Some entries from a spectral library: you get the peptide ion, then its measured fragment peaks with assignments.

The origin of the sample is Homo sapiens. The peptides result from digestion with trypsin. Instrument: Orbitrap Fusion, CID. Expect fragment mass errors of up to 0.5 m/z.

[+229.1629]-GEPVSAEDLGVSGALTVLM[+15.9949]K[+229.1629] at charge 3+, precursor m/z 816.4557
376.18 17 y(1)
459.23 5
505.08 5
523.25 25 y(2)
524.25 6 y(2) isotope
592.81 8 b(10)++
612.25 6 b(4)
618.33 4 y(3)-H2O
628.28 11
629.28 5
630.31 4
636.33 40 y(3)
637.35 11 y(3) isotope
642.48 19 b(11)++
686.05 6
705.37 9 b(13)-H2O++
735.44 15 y(4)
736.48 4 y(4) isotope
744.12 4
745.02 5
750.02 25 b(14)++
753.78 8
754.69 4
785.22 6
789.24 5
791.30 8
792.36 7
793.21 6
794.88 4
795.58 29
797.21 6
798.60 6
800.59 4
801.82 7
803.87 6
804.78 14
806.27 8
807.13 8
807.91 5
836.54 15 y(5)
837.48 5 y(5) isotope
848.10 24 b(16)-H2O++
857.08 23 b(16)++
890.71 4
895.55 4
897.68 100 b(17)-H2O++
898.45 17
899.47 5
901.61 6
904.69 4
906.66 5
909.71 11
910.72 14
925.55 4
949.62 6 y(6)
963.23 31 b(18)++
1027.88 5
1036.66 12 b(19)++
1044.14 8
1077.54 4 y(8)
1127.59 7 b(9)
1164.60 4 y(9)
1283.65 5 b(11)
1284.47 6
Probability correct: 99%

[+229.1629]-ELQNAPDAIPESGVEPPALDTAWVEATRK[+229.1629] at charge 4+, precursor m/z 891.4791
376.21 10 y(1)
470.20 5
534.82 12 b(8)++
591.33 15 b(9)++
595.36 9 y(8)++ or y(14)+++
599.27 10
645.74 4
767.42 9 b(5)-H2O
771.40 5
772.47 4
776.31 8
777.03 12
785.44 18 b(5)
794.81 100 y(20)+++
803.07 6
820.35 7
825.99 10 b(14)++
830.36 4
831.43 4
843.90 5
856.55 9
858.69 4
859.52 14
862.37 4
865.52 5 b(6)-NH3
870.28 8
873.36 12
874.26 7
875.10 5
876.64 5
879.64 9
881.70 27 b(15)-H2O++
882.67 9
917.22 12
934.63 5
947.96 7
957.11 49 y(15)++
963.94 7
967.69 5
988.27 9
990.82 5
993.23 7
1006.58 20 y(16)++
1014.57 5
1018.39 5
1035.14 21 y(17)++
1035.96 5
1057.41 4
1061.21 4
1062.04 4
1063.07 5
1068.60 15 b(8)
1076.83 5
1078.29 5
1092.49 4
1120.56 5
1144.66 5
1149.02 14
1178.77 6
1180.69 9
1181.64 68 b(9)
1182.62 24 b(9) isotope
1191.71 92 y(20)++
1192.81 7
Probability correct: 99%